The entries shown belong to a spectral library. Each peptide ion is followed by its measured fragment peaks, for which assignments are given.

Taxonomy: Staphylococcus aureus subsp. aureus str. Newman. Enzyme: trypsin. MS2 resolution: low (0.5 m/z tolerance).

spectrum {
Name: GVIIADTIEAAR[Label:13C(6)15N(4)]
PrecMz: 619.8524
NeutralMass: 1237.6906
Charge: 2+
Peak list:
213.08 [3]; 225.19 [2]; 249.26 [7]; 256.12 [2] "y2+"; 270.13 [6] "b3+"; 277.15 [5]; 318.12 [2]; 327.23 [3] "y3+"; 328.18 [2]; 341.19 [2]
383.33 [5] "b4+"; 397.42 [3]; 398.28 [3]; 404.13 [6]; 415.13 [3]; 426.38 [5] "a5+"; 431.37 [5]; 454.35 [9] "b5+"; 456.26 [11] "y4+"; 472.10 [5]
515.53 [5]; 521.50 [25]; 528.29 [15]; 541.86 [13] "y10++"; 562.70 [16]; 568.49 [13]; 601.54 [16]; 607.59 [25]; 610.59 [32] "p-H2O++"; 670.59 [10] "y6+ or b7+"
671.51 [5]; 677.11 [3]; 696.28 [7]; 697.02 [6]; 709.89 [10]; 721.69 [7]; 740.08 [24]; 747.89 [48]; 758.85 [13]; 777.55 [12]
781.71 [12]; 785.39 [25] "y7+"; 790.66 [100]; 822.38 [13]; 852.22 [10]; 856.49 [21] "y8+"; 863.17 [20]; 872.17 [13]; 873.08 [5]; 892.46 [11]
912.58 [6] "b9+"; 951.67 [2] "y9-H2O+"; 953.32 [2]; 968.73 [2]; 969.64 [15] "y9+"; 983.66 [2] "b10+"; 1011.71 [3]; 1012.63 [3]; 1025.73 [3]; 1026.62 [2]
1054.69 [6] "b11+"; 1055.58 [2] "b11+ 13C"; 1082.67 [1]; 1083.49 [2]
}
Match confidence: very high, 99%

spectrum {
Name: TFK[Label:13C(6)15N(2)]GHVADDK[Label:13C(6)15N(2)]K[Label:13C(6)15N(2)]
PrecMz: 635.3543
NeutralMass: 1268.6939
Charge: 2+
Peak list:
221.09 [3] "a2+"; 230.09 [3]; 238.20 [2]; 249.16 [3] "b2+"; 273.06 [3]; 290.30 [2]; 291.19 [25] "y2+"; 319.22 [3]; 320.09 [5]; 330.64 [6]
342.24 [2]; 366.22 [3]; 379.23 [5]; 388.23 [3] "y3-H2O+"; 393.20 [4]; 406.24 [17] "y3+"; 434.27 [6]; 443.48 [8] "y8++"; 462.89 [55]; 463.83 [6]
489.51 [7]; 500.37 [11]; 502.40 [11] "y9-H2O++"; 507.33 [6]; 511.39 [22] "y9++"; 558.18 [11]; 558.90 [11]; 567.26 [15]; 591.43 [17]; 592.37 [26] "y5+"
613.57 [30]; 617.41 [31]; 618.34 [31]; 619.23 [24]; 626.48 [100] "p-H2O++"; 678.53 [14] "b6+"; 679.41 [6] "b6+ 13C"; 691.65 [7]; 731.41 [7] "b7-H2O+"; 732.38 [6]
749.42 [10] "b7+"; 750.62 [2] "b7+ 13C"; 810.88 [3]; 811.58 [2] "y7-NH3+"; 814.83 [3]; 828.50 [15] "y7+"; 833.32 [5]; 864.57 [27] "b8+"; 865.64 [7] "b8+ 13C"; 867.63 [9] "y8-H2O+"
877.33 [10]; 878.35 [10]; 885.44 [37] "y8+"; 886.51 [12] "y8+ 13C"; 952.61 [2]; 962.60 [2] "b9-NH3+"; 979.48 [46] "b9+"; 980.55 [35] "b9+ 13C"; 981.53 [4]; 1021.69 [11] "y9+"
1022.74 [5] "y9+ 13C"; 1115.68 [17] "b10+"; 1116.74 [5] "b10+ 13C"; 1117.77 [4]
}
Match confidence: very high, 99%

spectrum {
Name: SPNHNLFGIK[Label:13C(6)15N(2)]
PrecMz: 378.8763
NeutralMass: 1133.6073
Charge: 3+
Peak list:
120.06 [6] "imm. F"; 136.05 [5]; 137.06 [6] "y1-H2O+"; 152.11 [3]; 155.07 [5] "y1+"; 157.09 [7] "a2+"; 184.26 [1]; 185.08 [9] "b2+"; 195.09 [1]; 200.13 [1]
201.13 [2]; 209.46 [1]; 218.39 [4]; 228.06 [1]; 229.20 [2]; 230.17 [3]; 232.19 [1]; 236.48 [8]; 244.15 [1]; 275.62 [12] "b5++"
293.23 [7] "y5++"; 309.51 [16]; 314.99 [19]; 318.20 [94]; 323.44 [30] "b6-H2O++"; 325.26 [53] "y3+"; 332.10 [27] "b6++"; 349.86 [100] "y9+++ or y6++"; 367.20 [40]; 383.12 [13]
387.42 [27]; 391.67 [21]; 396.43 [42]; 397.33 [13]; 405.78 [11] "b7++"; 467.14 [12]; 472.35 [94] "y4+"; 475.79 [82] "y8++"; 477.95 [22]; 485.94 [21]
515.78 [27]; 523.55 [14]; 524.38 [67] "y9++"; 533.19 [7] "b5-NH3+"; 550.20 [12] "b5+"; 576.39 [2]; 585.51 [7] "y5+"; 628.51 [1]; 629.42 [1]; 645.41 [3] "b6-H2O+"
646.44 [6]; 647.34 [2]; 662.69 [2]; 663.40 [11] "b6+"; 699.48 [4] "y6+"; 796.59 [1]; 810.50 [1]; 867.60 [4] "b8+"
}
Match confidence: very high, 99%

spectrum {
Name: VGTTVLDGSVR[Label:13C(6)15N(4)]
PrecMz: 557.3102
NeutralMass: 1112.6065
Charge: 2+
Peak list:
185.11 [2] "y1+"; 247.14 [3]; 249.15 [2]; 258.08 [1]; 277.04 [2]; 281.17 [1]; 293.19 [1]; 309.13 [2]; 323.23 [1]; 341.23 [2] "b4-H2O+"
358.26 [2]; 359.22 [2]; 414.22 [6]; 422.20 [4]; 428.25 [7] "y4+"; 440.27 [7] "b5-H2O+"; 458.23 [5] "b5+"; 470.26 [8] "y9-H2O++"; 479.32 [4] "y9++"; 491.44 [23]
526.32 [5] "y5-NH3+"; 527.33 [7]; 535.09 [8]; 539.32 [29]; 543.29 [12] "y5+"; 545.09 [7]; 548.27 [100] "p-H2O++"; 604.98 [4]; 655.40 [5]; 656.39 [35] "y6+"
662.15 [5]; 668.40 [3] "b7-H2O+"; 686.45 [4] "b7+"; 690.41 [4]; 697.55 [22]; 722.40 [3]; 737.35 [7] "y7-H2O+"; 754.81 [7]; 755.54 [10] "y7+"; 804.33 [12]
805.34 [4]; 820.41 [7]; 836.38 [9]; 837.37 [3]; 856.47 [5] "y8+"; 866.46 [7]; 867.48 [2]; 882.55 [1]; 911.54 [1] "b10-H2O+"; 951.46 [2]
964.51 [1]; 981.52 [5]; 982.55 [4]; 994.51 [2]; 995.47 [1]; 999.44 [6]; 1000.45 [2]; 1013.46 [1]
}
Match confidence: very high, 99%

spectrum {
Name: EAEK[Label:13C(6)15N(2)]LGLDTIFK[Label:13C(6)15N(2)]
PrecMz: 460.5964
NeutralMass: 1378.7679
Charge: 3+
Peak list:
162.25 [4]; 175.11 [1]; 183.13 [1]; 185.28 [4]; 200.12 [2]; 206.18 [2]; 207.13 [3]; 213.12 [2]; 228.50 [1]; 232.35 [2]
233.33 [4]; 235.17 [2]; 240.16 [2]; 241.20 [3]; 242.23 [2]; 244.19 [2]; 248.40 [2]; 262.33 [5]; 275.24 [15]; 284.20 [6]
286.25 [4]; 303.18 [7]; 304.77 [4]; 309.82 [6]; 312.26 [4] "b3-H2O+"; 347.35 [5]; 366.37 [6]; 372.78 [9] "y6++"; 375.16 [6]; 415.28 [12] "y3+"
423.38 [20]; 432.34 [12]; 442.36 [30]; 443.27 [18]; 448.58 [100]; 449.90 [9]; 451.44 [23]; 510.41 [17]; 515.66 [7]; 516.65 [10] "y4+"
525.93 [22] "y9++"; 528.37 [7]; 539.79 [77] "b10++"; 564.20 [6]; 569.67 [7]; 590.50 [6] "y10++"; 617.67 [5]; 618.45 [17] "b6-H2O+"; 631.50 [17] "y5+"; 634.47 [12]
659.44 [5]; 660.51 [5]; 693.45 [4]; 706.64 [2]; 707.60 [4]; 731.71 [3]; 734.58 [2]; 744.60 [9] "y6+"; 749.58 [2] "b7+"; 783.72 [2]
790.63 [2]; 794.66 [3]; 800.77 [2]; 801.77 [5]
}
Match confidence: very high, 99%

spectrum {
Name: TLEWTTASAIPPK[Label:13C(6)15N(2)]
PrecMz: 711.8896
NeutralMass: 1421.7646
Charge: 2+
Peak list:
252.20 [6] "y2+"; 284.14 [6]; 340.26 [6]; 348.25 [7]; 349.23 [68] "y3+"; 396.62 [6] "y8++"; 427.39 [9]; 440.30 [6]; 476.58 [17]; 492.64 [8]
531.32 [7] "y10-H2O++"; 533.28 [11] "y5+"; 538.32 [8]; 556.29 [10]; 557.42 [9]; 597.38 [11]; 602.60 [11]; 611.48 [13]; 620.42 [20] "y6+"; 622.50 [15]
625.09 [17]; 626.25 [13]; 662.66 [18]; 685.42 [16]; 691.40 [18] "y7+"; 692.47 [24]; 693.59 [100]; 694.51 [23]; 702.62 [76] "p-H2O++"; 749.39 [13]
757.83 [12]; 782.29 [13]; 789.49 [10]; 792.45 [20] "y8+"; 803.54 [10] "b7+"; 815.27 [13]; 854.35 [10]; 860.82 [14]; 861.62 [17]; 879.51 [14]
880.25 [15]; 893.53 [16] "y9+"; 928.51 [21]; 936.93 [34]; 937.64 [36]; 951.28 [11]; 952.55 [37]; 953.64 [12]; 981.59 [29]; 993.63 [14]
1007.66 [13]; 1038.62 [13]; 1052.74 [10]; 1056.43 [27]; 1057.28 [8]; 1066.64 [8]; 1074.55 [72] "b10+"; 1079.76 [8]; 1120.86 [6]; 1123.61 [9]
1137.96 [7]; 1142.75 [6]; 1171.65 [7] "b11+"; 1208.69 [14] "y11+"
}
Match confidence: very high, 99%